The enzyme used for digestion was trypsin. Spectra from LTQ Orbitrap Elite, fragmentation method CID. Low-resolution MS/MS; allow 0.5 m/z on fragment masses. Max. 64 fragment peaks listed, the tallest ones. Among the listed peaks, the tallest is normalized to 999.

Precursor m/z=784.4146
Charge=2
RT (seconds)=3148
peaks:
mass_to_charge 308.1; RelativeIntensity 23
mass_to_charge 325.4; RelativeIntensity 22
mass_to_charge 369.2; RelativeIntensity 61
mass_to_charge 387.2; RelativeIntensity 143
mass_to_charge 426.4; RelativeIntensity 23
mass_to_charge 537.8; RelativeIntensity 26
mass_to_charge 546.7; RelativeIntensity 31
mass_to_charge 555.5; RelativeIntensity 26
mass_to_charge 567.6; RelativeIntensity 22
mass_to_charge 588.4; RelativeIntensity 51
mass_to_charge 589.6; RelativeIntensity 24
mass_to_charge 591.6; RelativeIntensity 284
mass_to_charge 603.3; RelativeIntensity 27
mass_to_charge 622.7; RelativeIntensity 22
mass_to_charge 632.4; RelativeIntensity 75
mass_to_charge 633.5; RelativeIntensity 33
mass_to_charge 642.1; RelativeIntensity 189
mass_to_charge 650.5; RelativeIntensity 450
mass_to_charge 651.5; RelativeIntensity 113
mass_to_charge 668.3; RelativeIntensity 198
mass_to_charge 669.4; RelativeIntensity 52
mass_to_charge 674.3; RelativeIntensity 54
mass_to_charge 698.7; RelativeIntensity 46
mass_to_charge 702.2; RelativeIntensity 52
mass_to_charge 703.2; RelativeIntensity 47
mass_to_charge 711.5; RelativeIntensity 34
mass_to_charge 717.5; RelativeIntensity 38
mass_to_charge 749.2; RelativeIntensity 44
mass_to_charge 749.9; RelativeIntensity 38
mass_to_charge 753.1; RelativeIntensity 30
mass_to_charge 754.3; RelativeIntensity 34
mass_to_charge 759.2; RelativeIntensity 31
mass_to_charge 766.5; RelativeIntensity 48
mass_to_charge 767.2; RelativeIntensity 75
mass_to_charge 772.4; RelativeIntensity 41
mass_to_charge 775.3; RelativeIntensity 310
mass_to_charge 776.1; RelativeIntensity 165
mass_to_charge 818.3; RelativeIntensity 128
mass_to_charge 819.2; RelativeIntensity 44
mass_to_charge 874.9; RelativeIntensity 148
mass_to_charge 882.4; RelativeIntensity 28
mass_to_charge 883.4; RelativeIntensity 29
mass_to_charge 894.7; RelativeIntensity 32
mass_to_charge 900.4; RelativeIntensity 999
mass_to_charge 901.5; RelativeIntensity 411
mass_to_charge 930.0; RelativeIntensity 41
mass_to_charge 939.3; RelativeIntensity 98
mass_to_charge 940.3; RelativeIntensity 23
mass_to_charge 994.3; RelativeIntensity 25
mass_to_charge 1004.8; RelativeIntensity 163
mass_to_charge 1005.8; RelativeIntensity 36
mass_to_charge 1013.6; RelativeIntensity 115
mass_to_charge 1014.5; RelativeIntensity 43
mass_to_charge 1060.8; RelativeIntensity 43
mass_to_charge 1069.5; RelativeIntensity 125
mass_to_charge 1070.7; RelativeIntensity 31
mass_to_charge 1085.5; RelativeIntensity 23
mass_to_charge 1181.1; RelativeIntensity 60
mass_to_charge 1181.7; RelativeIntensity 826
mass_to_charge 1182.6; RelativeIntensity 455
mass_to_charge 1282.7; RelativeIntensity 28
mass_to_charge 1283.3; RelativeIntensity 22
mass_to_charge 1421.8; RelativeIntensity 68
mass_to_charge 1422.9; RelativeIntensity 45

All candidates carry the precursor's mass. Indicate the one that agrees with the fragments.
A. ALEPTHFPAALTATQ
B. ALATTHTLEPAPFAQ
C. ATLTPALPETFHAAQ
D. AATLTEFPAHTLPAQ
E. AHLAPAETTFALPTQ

C, i.e. ATLTPALPETFHAAQ. The b and y ions that match come to 4 for A, 5 for B, 16 for C, 5 for D and 4 for E.

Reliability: near certain
Fragment matches:
369.2 b4-18
387.2 b4
426.4 y4
591.6 y11^2+
642.1 y12^2+
650.5 b7-18
651.5 b7-18 iso1
668.3 b7
669.4 b7 iso1
674.3 y6
775.3 precursor-18^2+
882.4 y8-18
883.4 y8-17
900.4 y8
901.5 y8 iso1
1013.6 y9
1014.5 y9 iso1
1181.7 y11
1182.6 y11 iso1
1282.7 y12
1421.8 b14
1422.9 b14 iso1